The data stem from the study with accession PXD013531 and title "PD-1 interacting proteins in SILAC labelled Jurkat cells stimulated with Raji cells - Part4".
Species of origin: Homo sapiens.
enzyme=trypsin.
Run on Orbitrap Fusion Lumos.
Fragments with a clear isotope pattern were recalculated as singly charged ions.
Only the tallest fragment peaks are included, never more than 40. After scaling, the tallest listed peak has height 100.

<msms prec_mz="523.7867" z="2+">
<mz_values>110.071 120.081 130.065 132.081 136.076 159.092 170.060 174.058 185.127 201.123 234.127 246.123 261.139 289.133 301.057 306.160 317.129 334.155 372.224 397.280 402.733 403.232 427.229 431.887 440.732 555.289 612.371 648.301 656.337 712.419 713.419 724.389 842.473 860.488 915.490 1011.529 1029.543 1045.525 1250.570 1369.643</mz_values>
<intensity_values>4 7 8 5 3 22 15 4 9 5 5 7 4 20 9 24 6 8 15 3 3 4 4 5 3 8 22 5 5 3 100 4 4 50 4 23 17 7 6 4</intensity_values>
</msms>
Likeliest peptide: WFTSQVIR[+10.0083], probability 99%
Modifications: a heavy SILAC label on R8
Formula: C43[13C]6H73N9[15N]4O12
Monoisotopic mass: 1045.5584 Da
Precursor mass error: +0.4 ppm
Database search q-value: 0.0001
Species: Homo sapiens
Order not shown by the fragments: S4-Q5, V6-I7
Ions assigned:
  713.419 y(6)
  860.488 y(7)
  306.160 a(2)
  159.092 imm W
  612.371 y(5)
  185.127 y(1)
  334.155 b(2)
  120.081 imm F
  842.473 y(7)-H2O
  397.280 y(3)